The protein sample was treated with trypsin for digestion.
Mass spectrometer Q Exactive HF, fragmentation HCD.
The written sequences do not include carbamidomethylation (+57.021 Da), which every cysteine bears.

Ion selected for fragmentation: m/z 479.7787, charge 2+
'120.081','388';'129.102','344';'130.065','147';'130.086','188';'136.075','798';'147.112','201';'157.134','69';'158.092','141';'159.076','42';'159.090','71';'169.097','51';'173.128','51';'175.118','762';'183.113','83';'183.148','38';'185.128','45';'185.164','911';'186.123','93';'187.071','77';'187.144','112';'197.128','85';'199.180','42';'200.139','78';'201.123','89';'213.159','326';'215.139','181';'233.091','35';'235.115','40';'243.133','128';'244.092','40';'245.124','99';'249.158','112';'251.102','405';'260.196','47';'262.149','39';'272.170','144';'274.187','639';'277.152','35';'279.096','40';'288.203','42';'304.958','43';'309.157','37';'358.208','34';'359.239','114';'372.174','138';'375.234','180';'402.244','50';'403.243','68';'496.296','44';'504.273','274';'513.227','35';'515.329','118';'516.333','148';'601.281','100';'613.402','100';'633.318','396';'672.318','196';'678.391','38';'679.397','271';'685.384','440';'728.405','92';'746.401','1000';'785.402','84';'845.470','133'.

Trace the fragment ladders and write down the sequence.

The precursor appears at m/z 479.7787 with charge 2+; its neutral mass is 957.543 Da.

From the C-terminus, the y series, with water plus one proton (19.018) as its origin:
y1 175.118: +156.100 = R
y2 262.149: +87.031 = S
y3 375.234: +113.085 = L/I
y4 504.273: +129.039 = E
y5 633.318: +129.045 = E
y6 746.401: +113.083 = L/I
y7 845.470: +99.069 = V
The gap from the last y ion to the whole peptide (MH+) is 113.08, which corresponds to L/I

Record: peptide LVLEELSR, matched; mass 957.549 Da, calculated. The steps do not tell L from I, so the letters chosen there are not shown by the ladders.

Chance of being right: 99%
Fragment ions: 158.092 y1-NH3, 173.128 int. LS-CO, 175.118 y1, 183.113 int. LS-H2O, 185.164 a2, 201.123 int. LS, 213.159 b2, 215.139 int. LE-CO, 243.133 int. LE, 245.124 y2-NH3, 262.149 y2, 358.208 y3-NH3, 372.174 int. LEE, 375.234 y3, 504.273 y4, 633.318 y5, 679.397 b6-H2O, 746.401 y6, 845.470 y7